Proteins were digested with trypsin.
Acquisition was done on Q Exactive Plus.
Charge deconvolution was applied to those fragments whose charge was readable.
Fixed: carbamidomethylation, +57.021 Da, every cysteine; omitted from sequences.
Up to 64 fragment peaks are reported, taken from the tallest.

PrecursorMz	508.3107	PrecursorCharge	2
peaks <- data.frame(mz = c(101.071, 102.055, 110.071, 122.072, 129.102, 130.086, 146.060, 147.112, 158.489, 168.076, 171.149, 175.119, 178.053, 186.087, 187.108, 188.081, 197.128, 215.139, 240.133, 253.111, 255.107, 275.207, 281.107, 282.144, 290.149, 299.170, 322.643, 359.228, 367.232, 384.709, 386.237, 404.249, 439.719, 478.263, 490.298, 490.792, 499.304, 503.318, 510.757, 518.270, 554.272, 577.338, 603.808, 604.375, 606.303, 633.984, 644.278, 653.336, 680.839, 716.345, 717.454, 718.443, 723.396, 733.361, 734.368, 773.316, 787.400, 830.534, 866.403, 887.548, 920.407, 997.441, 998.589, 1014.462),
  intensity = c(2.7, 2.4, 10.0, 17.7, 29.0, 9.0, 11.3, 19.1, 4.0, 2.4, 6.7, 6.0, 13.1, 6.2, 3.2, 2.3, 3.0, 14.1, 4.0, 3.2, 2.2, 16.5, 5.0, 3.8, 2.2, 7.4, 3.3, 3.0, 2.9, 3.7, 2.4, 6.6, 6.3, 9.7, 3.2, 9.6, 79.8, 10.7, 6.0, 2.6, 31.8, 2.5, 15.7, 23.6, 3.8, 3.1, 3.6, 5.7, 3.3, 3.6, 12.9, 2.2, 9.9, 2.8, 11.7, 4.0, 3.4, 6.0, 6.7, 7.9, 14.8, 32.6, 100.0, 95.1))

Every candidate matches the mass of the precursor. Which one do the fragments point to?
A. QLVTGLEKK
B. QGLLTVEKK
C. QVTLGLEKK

Answer B: QGLLTVEKK. Per candidate, the matched b and y ions number 4 for A, 10 for B and 4 for C.

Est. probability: 99%
Labelled peaks:
101.071  a1
102.055  immonium E
129.102  y1-H2O
130.086  y1-NH3
147.112  y1
168.076  b2-H2O
186.087  b2
275.207  y2
282.144  b3-NH3
299.170  b3
359.228  y6²⁺
386.237  y3-H2O
404.249  y3
499.304  prec-H2O²⁺
503.318  y4
717.454  y6
723.396  b7-H2O
830.534  y7
887.548  y8